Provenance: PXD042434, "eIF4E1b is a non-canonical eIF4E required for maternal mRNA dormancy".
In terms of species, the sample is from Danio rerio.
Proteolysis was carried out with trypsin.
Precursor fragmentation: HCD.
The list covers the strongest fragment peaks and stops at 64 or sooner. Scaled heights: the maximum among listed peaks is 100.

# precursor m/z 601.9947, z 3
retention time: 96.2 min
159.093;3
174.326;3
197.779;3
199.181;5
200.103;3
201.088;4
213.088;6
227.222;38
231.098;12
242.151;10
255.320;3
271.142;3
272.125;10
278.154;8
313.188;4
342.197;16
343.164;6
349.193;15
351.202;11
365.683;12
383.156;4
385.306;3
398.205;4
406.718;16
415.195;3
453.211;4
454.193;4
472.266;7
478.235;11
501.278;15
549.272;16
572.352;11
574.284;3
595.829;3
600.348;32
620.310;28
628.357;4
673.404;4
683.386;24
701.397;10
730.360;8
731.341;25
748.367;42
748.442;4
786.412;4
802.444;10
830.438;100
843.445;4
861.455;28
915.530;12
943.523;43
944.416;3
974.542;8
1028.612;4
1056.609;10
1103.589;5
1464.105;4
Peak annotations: 200.10 [QA internal]; 201.09 [AE internal]; 213.09 [TE-H2O internal]; 231.10 [TE internal]; 242.15 [IQ internal]; 271.14 [QAA internal]; 272.13 [AAE internal]; 278.15 [y(2)]; 313.19 [IQA internal]; 342.20 [b(7)-H2O^2]; 343.16 [AAEA internal]; 349.19 [y(3)]; 351.20 [b(7)^2]; 365.68 [y(7)-H2O^2]; 406.72 [b(8)-H2O^2]; 472.27 [b(9)^2]; 478.24 [y(4)]; 501.28 [b(5)]; 549.27 [y(5)]; 572.35 [a(6)]; 600.35 [b(6)]; 620.31 [y(6)]; 628.36 [b(12)^2]; 673.40 [a(7)]; 683.39 [b(7)-H2O]; 701.40 [b(7)]; 730.36 [y(7)-H2O]; 731.34 [y(7)-NH3]; 748.37 [y(7)]; 802.44 [a(8)]; 830.44 [b(8)]; 843.45 [y(8)-H2O]; 861.46 [y(8)]; 915.53 [a(9)]; 943.52 [b(9)]; 974.54 [y(9)]; 1028.61 [a(10)]; 1056.61 [b(10)]; 1103.59 [y(10)]
ID: RVASSVTELIQAAEAMK 0.99
Mods: none
Calculated mass: 1802.9560 Da
Share of listed intensity explained: 86%
Bond coverage: 11 of 16
Protein: Talin-1 isoform X1 (tln1, A0A8M2B1K5)
Residues: 2292-2308
Protein's organism: Danio rerio
Measured neutral mass: 1802.962 Da
Order taken from the database: R1-S5, M16-K17